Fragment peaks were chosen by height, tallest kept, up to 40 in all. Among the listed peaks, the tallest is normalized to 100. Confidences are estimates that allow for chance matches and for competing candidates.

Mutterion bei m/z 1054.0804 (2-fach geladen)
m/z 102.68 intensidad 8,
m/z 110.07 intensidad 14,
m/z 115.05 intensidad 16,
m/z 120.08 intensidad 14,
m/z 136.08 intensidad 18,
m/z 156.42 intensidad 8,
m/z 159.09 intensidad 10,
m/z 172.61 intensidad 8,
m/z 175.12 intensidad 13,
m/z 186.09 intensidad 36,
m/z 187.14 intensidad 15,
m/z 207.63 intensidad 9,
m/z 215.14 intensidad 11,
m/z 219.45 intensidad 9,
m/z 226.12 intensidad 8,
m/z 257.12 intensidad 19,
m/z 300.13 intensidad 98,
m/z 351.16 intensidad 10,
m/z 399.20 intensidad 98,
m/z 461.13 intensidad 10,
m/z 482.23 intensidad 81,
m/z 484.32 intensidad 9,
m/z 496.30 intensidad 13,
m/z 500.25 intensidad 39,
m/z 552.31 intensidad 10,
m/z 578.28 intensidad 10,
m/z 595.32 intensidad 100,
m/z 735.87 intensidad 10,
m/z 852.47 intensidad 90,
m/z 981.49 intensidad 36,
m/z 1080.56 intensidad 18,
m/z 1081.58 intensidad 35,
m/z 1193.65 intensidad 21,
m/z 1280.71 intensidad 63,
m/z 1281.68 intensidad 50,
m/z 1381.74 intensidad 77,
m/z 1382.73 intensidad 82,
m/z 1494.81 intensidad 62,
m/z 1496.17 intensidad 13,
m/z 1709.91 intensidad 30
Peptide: (carb)-AANVTLLTSLVEGEAVHLAR
P(correct): 90%
Modifications: carbamylation on the N-terminus
Monoisotopic mass: 2106.1433 Da
Precursor error: +1.4 ppm
Explained intensity: 70%
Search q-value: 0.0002
Residues whose order the peaks leave open: G13-V16, H17-A19
Peak identities: b6-H2O at 595.32, b3 at 300.13, b4 at 399.20, y8 at 852.47, b5-H2O at 482.23, y13 at 1381.74, y12 at 1280.71, y14 at 1494.81, b5 at 500.25, y9 at 981.49, b2 at 186.09, y11 at 1193.65, y10 at 1080.56, b1 at 115.05, internal TL-CO at 187.14, immonium H at 110.07, y1 at 175.12, y4 at 496.30, internal TL at 215.14

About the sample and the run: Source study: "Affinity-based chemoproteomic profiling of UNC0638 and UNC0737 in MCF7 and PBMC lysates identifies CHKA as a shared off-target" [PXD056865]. Material from Homo sapiens was analysed. The sample: strain: MCF7; material: whole cell lysate; extract: affinity pull-down on immobilised UNC0965 (biotinylated UNC0638). The sample was digested using trypsin. Data acquired on Q Exactive. Charge deconvolution was applied to those fragments whose charge was readable.